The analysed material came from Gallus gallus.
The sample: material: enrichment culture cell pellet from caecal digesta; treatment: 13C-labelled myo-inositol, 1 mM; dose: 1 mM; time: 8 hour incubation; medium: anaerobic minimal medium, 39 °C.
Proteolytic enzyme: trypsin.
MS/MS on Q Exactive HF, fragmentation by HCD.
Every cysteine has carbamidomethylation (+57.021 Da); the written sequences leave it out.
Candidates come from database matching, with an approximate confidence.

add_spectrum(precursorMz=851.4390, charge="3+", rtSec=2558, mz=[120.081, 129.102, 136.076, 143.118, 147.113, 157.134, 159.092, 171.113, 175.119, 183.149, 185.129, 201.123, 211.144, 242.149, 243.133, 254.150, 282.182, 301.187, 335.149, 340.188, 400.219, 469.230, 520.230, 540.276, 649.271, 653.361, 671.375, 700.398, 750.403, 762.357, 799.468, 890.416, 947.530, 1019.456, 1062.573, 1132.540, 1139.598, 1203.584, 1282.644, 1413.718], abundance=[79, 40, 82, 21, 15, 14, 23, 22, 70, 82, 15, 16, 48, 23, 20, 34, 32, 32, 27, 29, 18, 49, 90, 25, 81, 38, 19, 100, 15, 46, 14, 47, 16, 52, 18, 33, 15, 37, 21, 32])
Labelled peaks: 520.23 = y4, 183.15 = LP-CO internal, 649.27 = y5, 175.12 = y1, 1019.46 = y8, 469.23 = PLEE internal, 211.14 = LP internal, 890.42 = y7, 762.36 = y6, 653.36 = b7-H2O, 1203.58 = y10, 254.15 = b3-H2O, 1132.54 = y9, 1413.72 = y12, 282.18 = PIA internal, 340.19 = PLE internal, 335.15 = y2, 540.28 = b6-H2O, 242.15 = LQ internal, 243.13 = LE internal, 671.38 = b7, 400.22 = b4, 201.12 = SL internal, 185.13 = IA internal, 1139.60 = b11, 157.13 = IA-CO internal
Peptide matches:
1. ASLQGTLPLEEPIALEQLEGQCR (99%)
Molecular formula: C109H182N30O38S
Calculated monoisotopic mass: 2551.2952 Da
Precursor error: -0.0 ppm
Intensity explained: 67%
Cleavages seen: 12 of 22
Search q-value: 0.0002
Measured neutral mass: 2551.295 Da